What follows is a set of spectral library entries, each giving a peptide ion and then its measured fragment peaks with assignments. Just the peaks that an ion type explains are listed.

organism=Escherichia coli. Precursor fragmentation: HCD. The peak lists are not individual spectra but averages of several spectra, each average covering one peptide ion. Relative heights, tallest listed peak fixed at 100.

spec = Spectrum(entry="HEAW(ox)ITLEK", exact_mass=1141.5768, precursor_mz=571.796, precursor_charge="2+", mass_to_charge=[84.05, 84.08, 86.10, 101.11, 102.06, 110.07, 129.10, 130.09, 147.11, 239.12, 243.14, 249.10, 258.15, 267.11, 274.12, 276.16, 320.14, 338.15, 344.18, 368.68, 377.68, 389.24, 490.29, 522.21, 540.22, 562.80, 603.38, 625.31, 635.30, 653.31, 736.35, 754.36, 787.44, 805.44, 849.43, 858.48, 867.44, 876.49, 987.51, 1005.53], RelativeIntensity=[12, 33, 71, 3, 11, 100, 57, 22, 34, 19, 3, 12, 21, 42, 3, 15, 15, 10, 2, 6, 3, 9, 12, 6, 8, 9, 7, 3, 3, 6, 10, 6, 7, 2, 3, 4, 4, 11, 3, 8], assignment=["immonium E-H2O", "immonium K-NH3", "immonium L/I", "immonium K", "immonium E", "immonium H", "y1-H2O", "y1-NH3", "y1", "a2", "internal-LE", "b2-H2O", "y2-H2O", "b2", "internal-AW(ox)", "y2", "b3-H2O", "b3", "internal-TLE", "b6-H2O++", "b6++", "y3", "y4", "b4-H2O", "b4", "precursor-H2O++", "y5", "a5", "b5-H2O", "b5", "b6-H2O", "b6", "y6-H2O", "y6", "b7-H2O", "y7-H2O", "b7", "y7", "y8-H2O", "y8"])
Match probability: 99%